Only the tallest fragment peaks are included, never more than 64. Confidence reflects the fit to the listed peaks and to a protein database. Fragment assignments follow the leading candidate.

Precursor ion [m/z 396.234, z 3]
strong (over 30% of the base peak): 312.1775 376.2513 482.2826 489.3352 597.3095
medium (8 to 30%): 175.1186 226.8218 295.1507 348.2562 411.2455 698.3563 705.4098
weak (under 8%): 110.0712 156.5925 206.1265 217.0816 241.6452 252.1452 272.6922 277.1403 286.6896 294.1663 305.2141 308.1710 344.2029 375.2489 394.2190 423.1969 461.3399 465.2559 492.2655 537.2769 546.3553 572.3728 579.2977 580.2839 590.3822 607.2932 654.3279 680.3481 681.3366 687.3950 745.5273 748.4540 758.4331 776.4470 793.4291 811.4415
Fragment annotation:
110.0712  H immonium
156.5925  y2^2
175.1186  y1
206.1265  y3^2
217.0816  int(TD)
241.6452  y4^2
294.1663  y2-18
295.1507  y2-17
305.2141  intact tag
308.1710  int(AVH)
312.1775  y2
348.2562  a1
376.2513  b1
394.2190  y3-17
411.2455  y3
423.1969  int(DAVH)
461.3399  a2
465.2559  y4-17
482.2826  y4
489.3352  b2
572.3728  b3-18
579.2977  y5-18
580.2839  y5-17
590.3822  b3
597.3095  y5
680.3481  y6-18
681.3366  y6-17
687.3950  b4-18
698.3563  y6
705.4098  b4
748.4540  a5
758.4331  b5-18
776.4470  b5
793.4291  y7-18
811.4415  y7
Matches:
1. [TMTpro]-ALTDAVHR (prob. 99%)
Molecular formula: C45[13C]7H88N14[15N]2O15
Explained intensity: 92%
Bond coverage: 7 of 7
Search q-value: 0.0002

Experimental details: Digestion protease: trypsin. Tandem mass spectra were obtained on Orbitrap Fusion Lumos.